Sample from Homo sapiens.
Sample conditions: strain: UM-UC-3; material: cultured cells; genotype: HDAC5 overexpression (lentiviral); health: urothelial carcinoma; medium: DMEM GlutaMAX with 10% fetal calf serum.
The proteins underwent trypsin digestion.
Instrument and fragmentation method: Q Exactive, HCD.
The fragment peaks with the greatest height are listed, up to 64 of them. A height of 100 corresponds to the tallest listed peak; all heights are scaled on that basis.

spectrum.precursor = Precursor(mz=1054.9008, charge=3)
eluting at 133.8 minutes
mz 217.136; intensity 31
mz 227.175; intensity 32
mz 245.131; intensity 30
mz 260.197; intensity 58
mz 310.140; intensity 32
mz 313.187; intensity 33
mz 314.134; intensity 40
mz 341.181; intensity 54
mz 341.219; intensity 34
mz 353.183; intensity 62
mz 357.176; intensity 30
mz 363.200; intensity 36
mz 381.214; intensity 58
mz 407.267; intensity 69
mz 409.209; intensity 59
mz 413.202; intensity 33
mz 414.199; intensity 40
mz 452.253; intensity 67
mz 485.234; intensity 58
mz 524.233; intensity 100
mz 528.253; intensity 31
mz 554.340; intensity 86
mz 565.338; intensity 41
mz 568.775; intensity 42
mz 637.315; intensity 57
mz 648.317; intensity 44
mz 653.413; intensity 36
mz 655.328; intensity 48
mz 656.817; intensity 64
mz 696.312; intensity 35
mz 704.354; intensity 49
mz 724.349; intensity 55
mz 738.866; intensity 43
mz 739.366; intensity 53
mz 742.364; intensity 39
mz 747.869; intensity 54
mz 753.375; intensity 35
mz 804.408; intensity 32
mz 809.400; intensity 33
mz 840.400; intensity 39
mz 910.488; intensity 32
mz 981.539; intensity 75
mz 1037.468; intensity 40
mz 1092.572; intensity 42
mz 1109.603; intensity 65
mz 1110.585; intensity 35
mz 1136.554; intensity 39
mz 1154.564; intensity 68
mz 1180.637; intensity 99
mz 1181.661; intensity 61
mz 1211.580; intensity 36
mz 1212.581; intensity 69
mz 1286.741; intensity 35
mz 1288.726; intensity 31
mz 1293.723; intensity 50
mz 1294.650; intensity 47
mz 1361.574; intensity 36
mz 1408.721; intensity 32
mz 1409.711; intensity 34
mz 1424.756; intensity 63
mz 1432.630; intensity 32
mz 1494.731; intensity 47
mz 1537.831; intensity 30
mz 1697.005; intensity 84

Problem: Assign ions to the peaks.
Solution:
* 260.197 = y2+ +LK
* 407.267 = y3+ +F
* 554.340 = y4+ +F
* 653.413 = y5+ +V
* 910.488 = y7+ +QE
* 981.539 = y8+ +A
* 1109.603 = y9+ +Q
* 1180.637 = y10+ +A
* 1293.723 = y11+ +L
* 1424.756 = y12+ +M
* 1537.831 = y13+ +I
* 655.328 = b6+
* 742.364 = b7+ +S
* 1154.564 = b11+
* 1211.580 = b12+ +G
* 1092.572 = y9-NH3+
* 310.140 = b3-H2O+
* 409.209 = b4-H2O+
* 524.233 = b5-H2O+
* 637.315 = b6-H2O+
* 724.349 = b7-H2O+
* 1037.468 = b10-H2O+
* 1136.554 = b11-H2O+
* 1494.731 = b15-H2O+
* 217.136 = internal IM-CO
* 227.175 = internal LI
* 245.131 = internal IM
* 313.187 = internal LAQ
* 314.134 = internal PDT
* 357.176 = internal QEV
* 413.202 = internal PTVD

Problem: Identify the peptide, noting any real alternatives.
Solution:
#1 EPTVDISPDTVGTLSLIMLAQAQEVFFLK [90%]

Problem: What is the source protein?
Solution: Programmed cell death 6-interacting protein (PDCD6IP, Q8WUM4), residues 174 to 202.

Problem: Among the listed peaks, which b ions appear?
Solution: b6, b7, b11 and b12.